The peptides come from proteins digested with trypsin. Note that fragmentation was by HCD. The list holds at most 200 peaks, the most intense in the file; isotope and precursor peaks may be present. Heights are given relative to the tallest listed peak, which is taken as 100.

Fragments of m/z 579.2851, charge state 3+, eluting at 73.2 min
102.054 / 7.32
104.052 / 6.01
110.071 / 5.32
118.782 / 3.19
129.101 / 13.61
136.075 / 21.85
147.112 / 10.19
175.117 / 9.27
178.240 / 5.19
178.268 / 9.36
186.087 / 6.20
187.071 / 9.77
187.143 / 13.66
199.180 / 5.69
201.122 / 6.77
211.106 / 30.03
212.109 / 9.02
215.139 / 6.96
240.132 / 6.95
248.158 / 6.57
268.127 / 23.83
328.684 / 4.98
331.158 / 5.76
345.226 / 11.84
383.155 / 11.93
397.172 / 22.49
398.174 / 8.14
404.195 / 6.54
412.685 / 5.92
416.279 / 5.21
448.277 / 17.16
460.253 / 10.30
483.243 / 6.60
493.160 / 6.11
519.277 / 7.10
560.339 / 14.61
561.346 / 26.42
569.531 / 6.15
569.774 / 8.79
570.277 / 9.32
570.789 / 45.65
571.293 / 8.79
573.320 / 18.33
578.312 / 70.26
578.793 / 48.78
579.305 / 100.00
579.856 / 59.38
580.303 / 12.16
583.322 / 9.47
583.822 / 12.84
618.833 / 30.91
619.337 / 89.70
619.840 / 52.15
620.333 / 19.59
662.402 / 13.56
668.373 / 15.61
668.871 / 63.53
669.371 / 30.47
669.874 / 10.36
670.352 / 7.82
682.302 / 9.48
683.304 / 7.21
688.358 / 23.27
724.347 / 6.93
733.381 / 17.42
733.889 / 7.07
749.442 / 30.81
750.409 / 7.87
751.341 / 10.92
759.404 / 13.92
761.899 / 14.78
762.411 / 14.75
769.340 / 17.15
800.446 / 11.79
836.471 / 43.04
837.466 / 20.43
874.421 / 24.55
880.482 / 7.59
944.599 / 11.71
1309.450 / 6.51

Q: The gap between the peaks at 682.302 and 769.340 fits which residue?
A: Gap 87.038: serine (S), residue mass 87.032.

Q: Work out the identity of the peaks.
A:
ion	m/z
y1	147.11
y2	248.16
y4	448.28
y6	662.40
y7	749.44
y8	836.47
b3	331.16
b6	682.30
b7	769.34
y1-H2O	129.10
imm(M)	104.05
imm(Y)	136.08
b6 13C	683.30

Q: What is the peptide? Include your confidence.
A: SKDSTYSMSSTLSLTK
Estimated probability: 0.99